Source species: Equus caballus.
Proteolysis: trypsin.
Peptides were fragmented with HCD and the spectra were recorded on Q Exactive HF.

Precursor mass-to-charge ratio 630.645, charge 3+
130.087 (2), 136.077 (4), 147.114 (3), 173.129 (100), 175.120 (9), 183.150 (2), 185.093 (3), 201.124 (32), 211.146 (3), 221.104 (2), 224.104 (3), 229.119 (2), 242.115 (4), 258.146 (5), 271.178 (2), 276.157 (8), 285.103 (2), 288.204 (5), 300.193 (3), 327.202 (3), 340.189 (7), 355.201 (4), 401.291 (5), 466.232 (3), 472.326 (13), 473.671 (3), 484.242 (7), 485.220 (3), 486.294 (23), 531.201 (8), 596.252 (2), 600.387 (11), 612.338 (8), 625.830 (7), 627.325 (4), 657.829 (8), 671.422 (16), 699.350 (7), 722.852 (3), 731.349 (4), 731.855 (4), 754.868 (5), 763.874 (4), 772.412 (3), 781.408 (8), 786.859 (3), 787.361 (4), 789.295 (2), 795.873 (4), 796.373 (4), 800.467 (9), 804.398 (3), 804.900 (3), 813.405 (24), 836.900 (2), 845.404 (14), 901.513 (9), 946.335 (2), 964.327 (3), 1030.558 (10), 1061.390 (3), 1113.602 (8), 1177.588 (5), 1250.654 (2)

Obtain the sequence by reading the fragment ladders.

The precursor sits at m/z 630.645 with charge 3+, so the neutral mass is 1888.913 Da.

Stepping through the y ions from the C-terminus, beginning from water plus a proton (19.018):
y1 175.120: +156.102 = R
y2 288.204: +113.084 = L/I
y3 401.291: +113.087 = L/I
y4 472.326: +71.035 = A
y5 600.387: +128.061 = Q
y6 671.422: +71.035 = A
y7 800.467: +129.045 = E
y8 901.513: +101.046 = T
y9 1030.558: +129.045 = E
y10 1177.588: +147.030 = M(+15.99)
From the last y ion to the intact peptide (MH+): 712.33 = unidentified residues

b-ion series, N-terminus onward, starting at 1.007 (a proton):
b2 201.124: +200.117 = a gap that could be L/I + S, or T + V
b3 300.193: +99.069 = V

The complement of y 1177.588 lies 413.15 from b 300.193: unidentified residues

These singly charged ions give only part of the sequence: (200.117 Da)V(413.15 Da)M[+15.9949]ETEAQALLR. Read L as L or I.

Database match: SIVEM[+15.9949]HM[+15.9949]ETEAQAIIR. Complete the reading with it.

The gap of 200.117 is SI, calculated 200.116.
The gap of 413.15 is EM[+15.9949]H, calculated 413.137.
The peptide's calculated mass is 1888.902 Da.

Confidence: 99%
Assigned peaks:
173.129	a2
201.124	b2
813.405	y14-CH4SO++
671.422	y6
845.404	y14++
472.326	y4
600.387	y5
1030.558	y9
901.513	y8
175.120	y1
800.467	y7
1113.602	y10-CH4SO
657.829	y11++
699.350	y12-CH4SO++
625.830	y11-CH4SO++
1177.588	y10
401.291	y3
288.204	y2
731.855	y12++ isotope
796.373	b7-CH4SO
731.349	y12++
763.874	y13-CH4SO++
795.873	y13++
787.361	y13-NH3++
300.193	b3
786.859	y13-H2O++
1250.654	y11-CH4SO
271.178	y2-NH3
229.119	int(VE)
285.103	int(M[+15.9949]H)